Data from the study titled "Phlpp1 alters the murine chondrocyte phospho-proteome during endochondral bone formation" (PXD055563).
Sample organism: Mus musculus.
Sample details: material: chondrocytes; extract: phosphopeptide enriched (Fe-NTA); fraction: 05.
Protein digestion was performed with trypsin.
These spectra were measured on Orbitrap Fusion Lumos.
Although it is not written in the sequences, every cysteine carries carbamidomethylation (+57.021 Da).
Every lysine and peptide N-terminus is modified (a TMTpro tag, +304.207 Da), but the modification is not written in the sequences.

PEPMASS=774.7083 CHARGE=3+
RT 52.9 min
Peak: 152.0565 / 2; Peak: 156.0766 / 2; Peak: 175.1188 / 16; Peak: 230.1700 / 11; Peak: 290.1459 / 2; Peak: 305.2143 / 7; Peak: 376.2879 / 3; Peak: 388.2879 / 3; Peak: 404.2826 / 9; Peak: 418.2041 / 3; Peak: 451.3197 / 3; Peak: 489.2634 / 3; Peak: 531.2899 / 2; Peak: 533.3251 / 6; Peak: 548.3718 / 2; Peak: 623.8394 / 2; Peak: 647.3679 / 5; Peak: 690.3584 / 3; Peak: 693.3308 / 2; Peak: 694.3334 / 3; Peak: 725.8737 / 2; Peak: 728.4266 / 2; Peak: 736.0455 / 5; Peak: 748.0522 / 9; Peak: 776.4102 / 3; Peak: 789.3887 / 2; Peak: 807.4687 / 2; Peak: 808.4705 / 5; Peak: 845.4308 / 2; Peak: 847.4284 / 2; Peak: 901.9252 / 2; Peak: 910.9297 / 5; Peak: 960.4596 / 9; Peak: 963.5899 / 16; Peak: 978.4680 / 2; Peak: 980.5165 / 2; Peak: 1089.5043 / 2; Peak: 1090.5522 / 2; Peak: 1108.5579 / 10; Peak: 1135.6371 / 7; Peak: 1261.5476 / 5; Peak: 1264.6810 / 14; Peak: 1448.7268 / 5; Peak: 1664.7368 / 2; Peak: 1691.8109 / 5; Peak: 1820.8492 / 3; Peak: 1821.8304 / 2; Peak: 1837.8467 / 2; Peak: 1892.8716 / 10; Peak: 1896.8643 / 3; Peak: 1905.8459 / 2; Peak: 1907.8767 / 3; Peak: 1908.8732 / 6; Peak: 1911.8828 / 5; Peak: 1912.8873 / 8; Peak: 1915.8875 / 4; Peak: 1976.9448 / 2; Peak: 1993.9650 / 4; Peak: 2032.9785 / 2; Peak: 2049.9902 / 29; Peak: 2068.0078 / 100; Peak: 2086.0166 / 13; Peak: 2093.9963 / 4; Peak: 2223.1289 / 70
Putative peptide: VENES(+79.97)DEGDKIQDR
Posterior probability: 0.99
Theoretical neutral mass: 2321.1033 Da
Error: -0.1 ppm
Intensity explained: 29%
Backbone bonds with an ion: 12 of 13
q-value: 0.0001
Neutral mass: 2321.103 Da
Labelled peaks:
* 175.1188 = y1
* 290.1459 = y2
* 418.2041 = y3
* 531.2899 = y4
* 963.5899 = y5
* 1135.6371 = y7
* 1264.6810 = y8
* 690.3584 = y9^2
* 404.2826 = b1
* 533.3251 = b2
* 647.3679 = b3
* 776.4102 = b4
* 2032.9785 = b12
* 623.8394 = y8-H2O^2
* 1448.7268 = y10-H3PO4
* 789.3887 = y11-H3PO4^2
* 1691.8109 = y12-H3PO4
* 1820.8492 = y13-H3PO4
* 910.9297 = y13-H3PO4^2
* 845.4308 = b5-H3PO4
* 960.4596 = b6-H3PO4
* 1089.5043 = b7-H3PO4
* 1261.5476 = b9-H3PO4
* 847.4284 = b10-H3PO4^2
* 376.2879 = a1
* 305.2143 = whole tag